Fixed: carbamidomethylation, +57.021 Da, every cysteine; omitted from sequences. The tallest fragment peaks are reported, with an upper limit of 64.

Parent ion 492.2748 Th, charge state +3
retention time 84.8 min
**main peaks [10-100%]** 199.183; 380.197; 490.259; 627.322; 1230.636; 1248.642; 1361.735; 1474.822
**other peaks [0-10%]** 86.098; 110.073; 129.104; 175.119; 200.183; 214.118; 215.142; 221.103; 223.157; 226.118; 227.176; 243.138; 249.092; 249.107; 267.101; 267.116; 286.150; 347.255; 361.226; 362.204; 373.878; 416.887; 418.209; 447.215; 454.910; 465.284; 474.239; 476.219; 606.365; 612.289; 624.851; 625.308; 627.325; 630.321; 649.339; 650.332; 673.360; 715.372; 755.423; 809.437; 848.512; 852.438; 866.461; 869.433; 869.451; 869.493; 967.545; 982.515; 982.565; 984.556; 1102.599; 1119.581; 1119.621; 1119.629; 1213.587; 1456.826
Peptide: IIEHINKHESVR
P(correct): 99%
PTMs: none
Formula: C64H107N21O19
Error: -1.8 ppm
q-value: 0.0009
Fragment assignments: 1474.822 [p] | 1248.642 [y10] | 627.322 [y5] | 380.197 [int IEH] | 1230.636 [y10-H2O] | 1361.735 [y11] | 490.259 [y4] | 199.183 [a2] | 982.565 [y8] | 1119.621 [y9] | 86.098 [L/I immonium] | 361.226 [y3] | 227.176 [b2] | 755.423 [y6] | 869.451 [y7] | 848.512 [b7] | 852.438 [y7-NH3] | 416.887 [y10+++] | 200.183 [a2 isotope] | 175.119 [y1] | 606.365 [b5] | 967.545 [b8-H2O] | 110.073 [H immonium] | 1102.599 [y9-NH3] | 373.878 [y9+++]

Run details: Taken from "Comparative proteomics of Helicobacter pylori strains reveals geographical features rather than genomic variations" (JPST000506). The sample: organism: Helicobacter pylori. The digest was prepared with trypsin.